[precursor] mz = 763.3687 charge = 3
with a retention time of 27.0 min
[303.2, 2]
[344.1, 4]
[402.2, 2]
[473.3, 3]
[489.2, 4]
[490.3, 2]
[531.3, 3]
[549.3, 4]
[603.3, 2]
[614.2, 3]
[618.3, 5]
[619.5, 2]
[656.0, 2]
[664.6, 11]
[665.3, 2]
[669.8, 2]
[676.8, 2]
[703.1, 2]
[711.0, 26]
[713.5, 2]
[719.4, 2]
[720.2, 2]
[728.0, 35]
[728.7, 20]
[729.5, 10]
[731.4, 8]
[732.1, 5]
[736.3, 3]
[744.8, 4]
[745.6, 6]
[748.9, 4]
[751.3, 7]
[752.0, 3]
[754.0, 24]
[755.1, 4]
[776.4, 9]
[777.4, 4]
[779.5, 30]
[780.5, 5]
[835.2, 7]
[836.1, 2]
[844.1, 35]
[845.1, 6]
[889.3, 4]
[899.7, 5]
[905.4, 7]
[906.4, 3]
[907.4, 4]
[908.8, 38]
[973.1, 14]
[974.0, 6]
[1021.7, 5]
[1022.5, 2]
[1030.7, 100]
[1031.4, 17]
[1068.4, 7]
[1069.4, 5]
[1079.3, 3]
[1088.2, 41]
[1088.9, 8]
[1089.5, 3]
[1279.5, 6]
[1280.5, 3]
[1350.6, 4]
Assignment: IDDEEETETETQVVERPLR
Match probability: 0.99
Theoretical neutral mass: 2287.0816 Da
Intensity explained: 52%
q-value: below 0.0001
Observed mass: 2287.084 Da
Residues the ladder does not order: T7-E8, T9-E10, T11-Q12, V13-R19
Ion assignments: 1030.7: y17 2+ | 1088.2: y18 2+ | 908.8: y15 2+ | 844.1: y14 2+ | 779.5: y13 2+ | 711.0: b12 2+ | 973.1: y16 2+ | 664.6: y11 2+ | 731.4: b6 | 549.3: y9 2+ | 344.1: b3 | 473.3: b4

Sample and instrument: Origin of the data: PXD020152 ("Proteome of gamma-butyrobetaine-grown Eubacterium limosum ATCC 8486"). The specimen is from Eubacterium limosum. The sample: strain: ATCC 8486; genome: CP019962.1; material: cells; treatment: gamma-butyrobetaine as growth substrate; dose: 50 mM; medium: defined anaerobic low salt medium. The sample was digested using trypsin. MS used: Orbitrap Fusion. Fragment tolerance: 0.5 m/z.